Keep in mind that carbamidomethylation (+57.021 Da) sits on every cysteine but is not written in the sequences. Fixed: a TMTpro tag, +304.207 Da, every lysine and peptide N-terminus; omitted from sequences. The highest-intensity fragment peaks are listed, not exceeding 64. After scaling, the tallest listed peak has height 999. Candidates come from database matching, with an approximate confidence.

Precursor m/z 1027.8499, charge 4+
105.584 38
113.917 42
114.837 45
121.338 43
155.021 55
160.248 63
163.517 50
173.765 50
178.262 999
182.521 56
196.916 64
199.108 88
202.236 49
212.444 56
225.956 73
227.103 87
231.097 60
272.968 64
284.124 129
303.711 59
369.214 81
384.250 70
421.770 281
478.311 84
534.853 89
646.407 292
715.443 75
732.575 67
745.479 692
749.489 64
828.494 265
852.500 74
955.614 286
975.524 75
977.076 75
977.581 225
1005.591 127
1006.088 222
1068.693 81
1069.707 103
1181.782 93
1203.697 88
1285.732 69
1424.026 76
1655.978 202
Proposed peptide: LLDVPILLTEQYPEGLGPTVPELGAQGIRPVSK - probable, 90%
Mods: only the fixed ones; Theoretical neutral mass: 4107.3481 Da; Error: +5.5 ppm; Explained intensity: 45%; Cleavages seen: 10 of 32; Taxon: Mus musculus; Neutral mass: 4107.370 Da; Order not shown by the fragments: L1-D3, P5-I6, T9-Y12, P13-L16, P18-V20, P21-E22, L23-K33
Peak labels:
284.124 → internal PEG
369.214 → internal LGPT
646.407 → b3
715.443 → y11++
745.479 → b4
828.494 → y13++
955.614 → b6
977.076 → y16++
1005.591 → y17++
1006.088 → y17++ M+1
1068.693 → b7
1181.782 → b8
1203.697 → y21++
1655.978 → y13

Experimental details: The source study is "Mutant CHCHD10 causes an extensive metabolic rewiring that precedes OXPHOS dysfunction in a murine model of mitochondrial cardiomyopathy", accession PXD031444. Source organism: Mus musculus. Conditions of this sample: material: heart. Digested with trypsin. The instrument was Orbitrap Fusion Lumos, and the fragmentation method was HCD.